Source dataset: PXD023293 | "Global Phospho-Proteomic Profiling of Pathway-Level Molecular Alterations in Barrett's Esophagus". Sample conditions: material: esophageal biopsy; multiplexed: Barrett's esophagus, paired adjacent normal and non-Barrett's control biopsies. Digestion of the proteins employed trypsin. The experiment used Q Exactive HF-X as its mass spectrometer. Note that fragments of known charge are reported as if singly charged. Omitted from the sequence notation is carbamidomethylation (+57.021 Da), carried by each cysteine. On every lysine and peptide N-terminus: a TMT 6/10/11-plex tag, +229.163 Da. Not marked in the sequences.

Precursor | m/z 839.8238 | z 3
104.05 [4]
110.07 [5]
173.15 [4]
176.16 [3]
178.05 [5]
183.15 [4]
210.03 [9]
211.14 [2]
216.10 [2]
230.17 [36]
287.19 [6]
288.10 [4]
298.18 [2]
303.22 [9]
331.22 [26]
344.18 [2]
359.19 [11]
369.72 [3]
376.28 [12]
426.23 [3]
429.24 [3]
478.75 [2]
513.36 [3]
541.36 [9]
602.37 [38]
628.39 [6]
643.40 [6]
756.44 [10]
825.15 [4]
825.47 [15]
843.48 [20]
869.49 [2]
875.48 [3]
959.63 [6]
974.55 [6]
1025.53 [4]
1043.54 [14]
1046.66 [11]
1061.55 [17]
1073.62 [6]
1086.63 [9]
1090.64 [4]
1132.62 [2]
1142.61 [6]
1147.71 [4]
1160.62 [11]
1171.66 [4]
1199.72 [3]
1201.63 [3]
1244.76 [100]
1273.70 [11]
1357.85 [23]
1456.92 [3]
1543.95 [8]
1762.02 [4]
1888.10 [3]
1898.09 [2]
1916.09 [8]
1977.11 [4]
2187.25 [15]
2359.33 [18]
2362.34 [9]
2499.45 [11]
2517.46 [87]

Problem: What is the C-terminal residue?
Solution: The residue is lysine (K).

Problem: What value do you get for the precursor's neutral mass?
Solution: Taking the proton mass 1.00728 off the m/z and then multiplying by 3 gives 2516.450 Da.

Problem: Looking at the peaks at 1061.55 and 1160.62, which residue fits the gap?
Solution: Gap: 99.07 | Match: valine (V) | Residue mass: 99.07

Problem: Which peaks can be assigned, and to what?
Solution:
- y1 +K, 376.28
- y3 +PE, 602.37
- y4 +K, 959.63
- y5 +S, 1046.66
- y6 +T, 1147.71
- y7 +P, 1244.76
- y8 +L, 1357.85
- y9 +V, 1456.92
- y10 +S, 1543.95
- y12 +SM, 1762.02
- y14 +SQ, 1977.11
- y16 +PL, 2187.25
- b1 +T, 331.22
- b3 +PL, 541.36
- b4 +S, 628.39
- b5 +Q, 756.44
- b6 +S, 843.48
- b8 +MS, 1061.55
- b9 +V, 1160.62
- b10 +L, 1273.70
- b14, 1916.09
- b6-H2O, 825.47
- b8-H2O, 1043.54
- b9-H2O, 1142.61
- b14-H2O, 1898.09
- a1, 303.22
- a3, 513.36
- a9, 1132.62
- a14, 1888.10
- precursor, 2517.46
- internal-PL-CO, 183.15
- internal-PL, 211.14
- internal-SQ, 216.10
- internal-PLS, 298.18
- internal-PLSQ, 426.23
- internal-PTSK, 643.40
- internal-PTSKPE, 869.49
- imm M, 104.05
- whole tag, 230.17

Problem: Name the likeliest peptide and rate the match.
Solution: TPLSQSMSVLPTSKPEK - 99%

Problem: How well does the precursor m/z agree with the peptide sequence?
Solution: The theoretical value, m/z 839.8237, yields a relative error of +0.1 ppm.

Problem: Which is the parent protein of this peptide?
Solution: Rab11 family-interacting protein 1 (RAB11FIP1, Q6WKZ4), residues 229 to 245.

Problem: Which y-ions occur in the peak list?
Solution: y1, y3, y4, y5, y6, y7, y8, y9, y10, y12, y14 and y16.